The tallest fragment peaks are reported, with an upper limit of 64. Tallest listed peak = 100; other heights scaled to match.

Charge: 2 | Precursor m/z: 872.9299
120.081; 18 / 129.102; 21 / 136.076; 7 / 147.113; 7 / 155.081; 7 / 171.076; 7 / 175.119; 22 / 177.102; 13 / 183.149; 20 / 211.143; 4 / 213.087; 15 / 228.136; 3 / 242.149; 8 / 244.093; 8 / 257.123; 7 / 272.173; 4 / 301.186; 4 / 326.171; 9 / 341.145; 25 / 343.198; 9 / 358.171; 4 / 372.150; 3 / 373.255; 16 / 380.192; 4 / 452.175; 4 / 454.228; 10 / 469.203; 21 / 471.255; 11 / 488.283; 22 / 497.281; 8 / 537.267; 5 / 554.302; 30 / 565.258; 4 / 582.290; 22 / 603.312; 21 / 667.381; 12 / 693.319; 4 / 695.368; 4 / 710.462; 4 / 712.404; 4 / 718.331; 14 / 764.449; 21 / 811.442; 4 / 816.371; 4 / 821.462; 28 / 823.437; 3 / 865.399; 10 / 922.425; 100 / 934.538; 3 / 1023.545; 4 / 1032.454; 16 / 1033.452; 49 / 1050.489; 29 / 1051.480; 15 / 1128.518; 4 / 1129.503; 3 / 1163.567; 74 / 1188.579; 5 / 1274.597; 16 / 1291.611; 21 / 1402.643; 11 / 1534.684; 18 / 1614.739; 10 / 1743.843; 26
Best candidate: LPDQQLQGFDDDVVR, 99%
Mods: none
Elemental formula: C75H117N21O27
Mass error: +1.4 ppm
Cleavages seen: 13 of 14
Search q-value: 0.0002
Taxon: Apis mellifera
Order not fixed by the main ion series: none
Fragment ions: 120.081: imm F | 175.119: y1 | 183.149: a2 | 211.143: b2 | 213.087: int PD | 242.149: int QL | 244.093: int DQ | 257.123: int QQ | 326.171: b3 | 341.145: int PDQ | 372.150: int DQQ | 373.255: y3 | 454.228: b4 | 469.203: int PDQQ | 471.255: y4-NH3 | 488.283: y4 | 565.258: b5-NH3 | 582.290: b5 | 603.312: y5 | 695.368: b6 | 718.331: y6 | 816.371: y14²⁺ | 823.437: b7 | 865.399: y7 | 922.425: y8 | 1033.452: y9-NH3 | 1050.489: y9 | 1163.567: y10 | 1274.597: y11-NH3 | 1291.611: y11 | 1402.643: y12-NH3 | 1534.684: y13 | 1614.739: y14-NH3

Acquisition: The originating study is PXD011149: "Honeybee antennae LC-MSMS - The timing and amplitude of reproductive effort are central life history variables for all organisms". The sample originates from Apis mellifera. The digest was prepared with trypsin. Spectrometer: Q Exactive.